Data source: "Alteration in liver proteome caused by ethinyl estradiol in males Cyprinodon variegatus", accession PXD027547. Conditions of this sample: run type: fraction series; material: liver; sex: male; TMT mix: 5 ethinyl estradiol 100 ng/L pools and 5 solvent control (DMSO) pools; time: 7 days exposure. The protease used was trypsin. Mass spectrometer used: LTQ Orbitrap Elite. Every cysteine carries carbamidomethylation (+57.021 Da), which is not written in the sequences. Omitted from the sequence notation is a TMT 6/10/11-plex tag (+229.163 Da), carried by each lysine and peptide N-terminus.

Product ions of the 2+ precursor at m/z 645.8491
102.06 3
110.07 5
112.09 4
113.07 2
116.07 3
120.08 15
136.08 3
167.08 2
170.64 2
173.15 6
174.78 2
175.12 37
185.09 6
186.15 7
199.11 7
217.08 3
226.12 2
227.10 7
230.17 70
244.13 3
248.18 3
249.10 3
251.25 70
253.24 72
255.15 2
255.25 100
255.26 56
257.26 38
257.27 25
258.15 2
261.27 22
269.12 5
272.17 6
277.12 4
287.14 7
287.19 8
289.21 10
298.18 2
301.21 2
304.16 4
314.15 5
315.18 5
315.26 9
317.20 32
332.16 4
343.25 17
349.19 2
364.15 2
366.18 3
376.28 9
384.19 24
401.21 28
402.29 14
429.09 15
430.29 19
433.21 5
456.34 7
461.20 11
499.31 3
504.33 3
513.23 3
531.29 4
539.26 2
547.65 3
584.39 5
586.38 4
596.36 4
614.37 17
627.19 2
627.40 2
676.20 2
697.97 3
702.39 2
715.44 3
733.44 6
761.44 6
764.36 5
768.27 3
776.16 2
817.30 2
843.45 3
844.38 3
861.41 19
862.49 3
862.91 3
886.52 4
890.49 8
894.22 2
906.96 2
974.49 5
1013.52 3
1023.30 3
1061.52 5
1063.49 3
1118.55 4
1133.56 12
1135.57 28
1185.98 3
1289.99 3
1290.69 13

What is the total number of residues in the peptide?
9 residues.

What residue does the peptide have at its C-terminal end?
Arginine, symbol R.

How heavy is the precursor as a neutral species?
1289.684 Da, which is the difference m/z − 1.00728 multiplied by 2.

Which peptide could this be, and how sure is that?
SLPSFEPER (confidence 99%)

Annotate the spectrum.
175.12 [y1+], 304.16 [y2+], 401.21 [y3+], 764.36 [y6+], 861.41 [y7+], 974.49 [y8+], 317.20 [b1+], 430.29 [b2+], 614.37 [b4+], 761.44 [b5+], 890.49 [b6+], 287.14 [y2-NH3+], 384.19 [y3-NH3+], 513.23 [y4-NH3+], 844.38 [y7-NH3+], 596.36 [b4-H2O+], 289.21 [a1+], 402.29 [a2+], 586.38 [a4+], 733.44 [a5+], 862.49 [a6+], 1290.69 [parent+], 298.18 [LPS internal], 314.15 [PSF-H2O internal], 332.16 [PSF internal], 364.15 [SFE internal], 461.20 [PSFE internal], 102.06 [E immonium], 112.09 [R-NH3 immonium], 120.08 [F immonium], 230.17 [whole tag]